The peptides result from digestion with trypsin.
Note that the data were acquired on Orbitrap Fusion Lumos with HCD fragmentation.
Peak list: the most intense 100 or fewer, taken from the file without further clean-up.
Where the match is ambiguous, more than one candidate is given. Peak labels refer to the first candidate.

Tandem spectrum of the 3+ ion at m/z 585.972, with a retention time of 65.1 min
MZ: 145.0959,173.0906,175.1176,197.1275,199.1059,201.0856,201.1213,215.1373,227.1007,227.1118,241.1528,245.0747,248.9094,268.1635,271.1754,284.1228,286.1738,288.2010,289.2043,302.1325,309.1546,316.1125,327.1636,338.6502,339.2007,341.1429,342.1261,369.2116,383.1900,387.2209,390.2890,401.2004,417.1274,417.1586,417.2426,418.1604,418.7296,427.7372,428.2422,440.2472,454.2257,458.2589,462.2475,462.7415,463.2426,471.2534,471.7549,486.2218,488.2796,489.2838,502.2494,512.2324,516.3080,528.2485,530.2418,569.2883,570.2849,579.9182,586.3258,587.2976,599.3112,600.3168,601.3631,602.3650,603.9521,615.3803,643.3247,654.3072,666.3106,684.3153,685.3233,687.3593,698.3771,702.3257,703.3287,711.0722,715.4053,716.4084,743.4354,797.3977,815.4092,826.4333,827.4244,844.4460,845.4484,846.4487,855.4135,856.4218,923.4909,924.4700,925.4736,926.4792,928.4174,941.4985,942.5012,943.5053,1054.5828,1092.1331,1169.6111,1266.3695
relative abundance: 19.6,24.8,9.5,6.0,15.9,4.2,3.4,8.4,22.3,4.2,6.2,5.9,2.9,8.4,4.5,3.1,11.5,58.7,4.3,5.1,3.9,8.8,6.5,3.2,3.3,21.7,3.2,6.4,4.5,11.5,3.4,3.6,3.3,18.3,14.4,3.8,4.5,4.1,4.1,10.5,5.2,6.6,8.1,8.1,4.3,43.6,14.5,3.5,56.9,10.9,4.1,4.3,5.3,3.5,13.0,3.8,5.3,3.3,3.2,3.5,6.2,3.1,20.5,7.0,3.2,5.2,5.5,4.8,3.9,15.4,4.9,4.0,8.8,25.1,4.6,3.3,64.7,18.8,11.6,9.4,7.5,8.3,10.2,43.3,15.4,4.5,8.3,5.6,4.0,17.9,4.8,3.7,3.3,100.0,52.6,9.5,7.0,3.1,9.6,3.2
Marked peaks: 175.12 -> y(1); 288.20 -> y(2); 417.24 -> y(3); 488.28 -> y(4); 601.36 -> y(5); 715.41 -> y(6); 844.45 -> y(7); 941.50 -> y(8); 471.25 -> y(8)²⁺; 1054.58 -> y(9); 1169.61 -> y(10); 173.09 -> b(2); 286.17 -> b(3); 387.22 -> b(4); 458.26 -> b(5); 702.33 -> b(7); 815.41 -> b(8); 271.18 -> y(2)-NH3; 698.38 -> y(6)-NH3; 826.43 -> y(7)-H2O; 827.42 -> y(7)-NH3; 923.49 -> y(8)-H2O; 924.47 -> y(8)-NH3; 462.25 -> y(8)-H2O²⁺; 462.74 -> y(8)-NH3²⁺; 268.16 -> b(3)-H2O; 369.21 -> b(4)-H2O; 440.25 -> b(5)-H2O; 569.29 -> b(6)-H2O; 684.32 -> b(7)-H2O; 797.40 -> b(8)-H2O; 145.10 -> a(2); 197.13 -> LT-H2O internal; 199.11 -> PE-CO internal; 201.09 -> AE internal; 215.14 -> LT internal; 227.10 -> PE internal; 245.07 -> ED internal; 284.12 -> TAE-H2O internal; 302.13 -> TAE internal; 316.11 -> AED internal; 341.14 -> PEN internal; 417.16 -> TAED internal; 454.23 -> LPEN internal; 654.31 -> PENLAE internal; 289.20 -> y(2) 13C; 418.16 -> TAED internal 13C; 463.24 -> y(8)-NH3²⁺ 13C; 471.75 -> y(8)²⁺ 13C; 489.28 -> y(4) 13C; 602.37 -> y(5) 13C; 685.32 -> b(7)-H2O 13C; 703.33 -> b(7) 13C; 716.41 -> y(6) 13C; 845.45 -> y(7) 13C; 846.45 -> y(7) 13C2; 925.47 -> y(8)-NH3 13C; 926.48 -> y(8)-NH3 13C2; 942.50 -> y(8) 13C; 943.51 -> y(8) 13C2
Assignment: TALTAEDLPENLAELR, 0.99
Chemical formula: C75H126N20O28
Explained intensity: 84%
Neutral mass: 1754.894 Da
Order not shown by the fragments: T1-A2